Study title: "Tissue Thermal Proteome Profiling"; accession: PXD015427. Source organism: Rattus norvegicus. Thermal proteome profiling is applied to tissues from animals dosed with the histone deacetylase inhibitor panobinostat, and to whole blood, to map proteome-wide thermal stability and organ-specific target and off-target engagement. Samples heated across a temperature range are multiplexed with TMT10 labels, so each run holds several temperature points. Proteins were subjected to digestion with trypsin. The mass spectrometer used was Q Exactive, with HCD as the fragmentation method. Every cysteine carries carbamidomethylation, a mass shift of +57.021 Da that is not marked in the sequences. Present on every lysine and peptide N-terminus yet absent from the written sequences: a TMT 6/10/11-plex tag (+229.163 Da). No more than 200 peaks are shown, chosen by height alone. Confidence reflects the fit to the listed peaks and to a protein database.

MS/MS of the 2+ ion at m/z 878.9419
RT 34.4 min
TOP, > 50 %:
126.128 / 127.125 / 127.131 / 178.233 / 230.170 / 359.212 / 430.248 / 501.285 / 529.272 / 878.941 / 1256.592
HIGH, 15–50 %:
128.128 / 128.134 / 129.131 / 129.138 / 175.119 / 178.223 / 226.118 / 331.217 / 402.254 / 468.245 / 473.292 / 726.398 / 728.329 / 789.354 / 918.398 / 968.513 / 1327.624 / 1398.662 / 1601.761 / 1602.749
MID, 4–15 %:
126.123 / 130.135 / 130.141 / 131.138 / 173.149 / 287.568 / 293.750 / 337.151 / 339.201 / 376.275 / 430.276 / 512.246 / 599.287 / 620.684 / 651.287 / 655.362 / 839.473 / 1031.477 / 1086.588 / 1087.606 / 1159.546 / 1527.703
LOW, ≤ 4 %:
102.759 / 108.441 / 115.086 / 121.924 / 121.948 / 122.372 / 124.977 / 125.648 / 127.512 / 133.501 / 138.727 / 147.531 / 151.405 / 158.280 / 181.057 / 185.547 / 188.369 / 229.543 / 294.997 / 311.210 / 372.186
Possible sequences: {"EAAPGALEMEPAGER": "99%"}
Modifications: only the fixed ones | Mass error: +1.6 ppm | Share of listed intensity explained: 78% | Cleavages seen: 10 of 14 | Measured neutral mass: 1755.869 Da
Fragment ions: 126.123 (reporter), 126.128 (reporter), 127.125 (reporter), 127.131 (reporter), 128.128 (reporter), 128.134 (reporter), 129.131 (reporter), 129.138 (reporter), 130.135 (reporter), 130.141 (reporter), 131.138 (reporter), 175.119 (y1), 226.118 (internal-APG), 230.170 (cleaved tag), 331.217 (a1), 339.201 (internal-PGAL), 359.212 (b1), 402.254 (a2), 430.248 (b2), 468.245 (internal-PGALE), 473.292 (a3), 501.285 (b3), 512.246 (y5-NH3), 529.272 (y5), 599.287 (internal-PGALEM), 655.362 (b5), 726.398 (b6), 789.354 (y7), 839.473 (b7), 878.941 (precursor++), 918.398 (y8), 968.513 (b8), 1031.477 (y9), 1159.546 (y11), 1256.592 (y12), 1327.624 (y13), 1398.662 (y14)